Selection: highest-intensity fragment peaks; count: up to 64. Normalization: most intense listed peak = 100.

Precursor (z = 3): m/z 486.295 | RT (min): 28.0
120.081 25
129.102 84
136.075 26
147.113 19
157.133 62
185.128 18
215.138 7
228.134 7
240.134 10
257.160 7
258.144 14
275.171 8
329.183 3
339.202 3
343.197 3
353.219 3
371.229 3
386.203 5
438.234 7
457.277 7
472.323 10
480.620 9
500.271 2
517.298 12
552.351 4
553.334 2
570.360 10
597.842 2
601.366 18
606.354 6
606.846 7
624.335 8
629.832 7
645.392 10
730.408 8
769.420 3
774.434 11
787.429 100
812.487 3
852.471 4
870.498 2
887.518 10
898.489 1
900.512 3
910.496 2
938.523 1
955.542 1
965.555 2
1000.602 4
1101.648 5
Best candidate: KVQTILEKLEQK (confidence 99%)
PTMs: none | Elemental formula: C65H117N17O20 | Theoretical neutral mass: 1455.8661 Da | Intensity explained: 43% | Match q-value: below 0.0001 | Source protein: BAG family molecular chaperone regulator 3 (BAG3, O95817) | Position in protein: 486-497 | Precursor neutral mass: 1455.863 Da
Peak assignments: 147.113 = y1, 275.171 = y2, 517.298 = y4, 645.392 = y5, 774.434 = y6, 887.518 = y7, 1000.602 = y8, 1101.648 = y9, 457.277 = b4, 570.360 = b5, 812.487 = b7, 129.102 = y1-H2O, 257.160 = y2-H2O, 258.144 = y2-NH3, 386.203 = y3-H2O, 500.271 = y4-NH3, 870.498 = y7-NH3, 606.354 = y10-H2O^2+, 606.846 = y10-NH3^2+, 339.202 = b3-NH3, 552.351 = b5-H2O, 553.334 = b5-NH3, 480.620 = precursor-NH3^3+, 329.183 = int VQT, 343.197 = int QTI, 353.219 = int LEK-H2O, 371.229 = int LEK

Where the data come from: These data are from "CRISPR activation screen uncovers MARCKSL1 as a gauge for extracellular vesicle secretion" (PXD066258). The sample analysed here came from Homo sapiens. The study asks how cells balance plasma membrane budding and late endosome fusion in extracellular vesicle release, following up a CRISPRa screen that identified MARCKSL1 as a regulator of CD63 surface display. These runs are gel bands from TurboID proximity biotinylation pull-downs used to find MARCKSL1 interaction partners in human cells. Cleaved with trypsin. The peptide ions were fragmented by HCD.